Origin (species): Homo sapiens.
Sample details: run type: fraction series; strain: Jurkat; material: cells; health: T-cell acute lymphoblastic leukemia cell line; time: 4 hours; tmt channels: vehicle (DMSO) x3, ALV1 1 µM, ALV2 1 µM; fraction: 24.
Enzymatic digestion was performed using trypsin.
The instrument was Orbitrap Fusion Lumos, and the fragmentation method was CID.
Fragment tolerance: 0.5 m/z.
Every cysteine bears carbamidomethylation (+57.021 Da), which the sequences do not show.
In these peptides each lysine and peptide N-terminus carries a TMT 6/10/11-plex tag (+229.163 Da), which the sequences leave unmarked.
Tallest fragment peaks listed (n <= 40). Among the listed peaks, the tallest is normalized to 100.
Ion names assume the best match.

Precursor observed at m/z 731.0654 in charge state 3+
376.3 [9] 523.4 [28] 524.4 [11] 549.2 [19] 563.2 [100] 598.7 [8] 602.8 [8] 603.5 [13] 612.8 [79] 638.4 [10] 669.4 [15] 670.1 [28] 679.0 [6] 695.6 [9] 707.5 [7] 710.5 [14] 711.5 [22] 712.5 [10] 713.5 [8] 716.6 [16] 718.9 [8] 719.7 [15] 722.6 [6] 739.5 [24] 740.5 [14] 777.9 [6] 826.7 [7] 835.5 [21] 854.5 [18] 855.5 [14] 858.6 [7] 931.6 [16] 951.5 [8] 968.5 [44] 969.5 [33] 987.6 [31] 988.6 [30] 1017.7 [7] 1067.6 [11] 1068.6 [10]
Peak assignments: y1 = 376.3, y2 = 523.4, y3 = 638.4, y4 = 739.5, y5 = 854.5, y6 = 968.5, y7 = 1067.6, y8 2+ = 602.8, b5 = 711.5, b6 = 858.6, b7 = 987.6, b8 2+ = 563.2, b9 2+ = 612.8, b10 2+ = 669.4, y6-NH3 = 951.5, y2 isotope = 524.4, b5 isotope = 712.5, y4 isotope = 740.5, y6 isotope = 969.5
Likeliest peptide: TPALVFEHVNN[Deamidated]TDFK
ID confidence: good
Alternatives: TPALVFEHVN[Deamidated]NTDFK - speculative
These differ only in where the modification sits.
Formula: C95[13C]8H157N21[15N]2O29; Precursor mass error: +0.8 ppm; Bond coverage: 10 of 14; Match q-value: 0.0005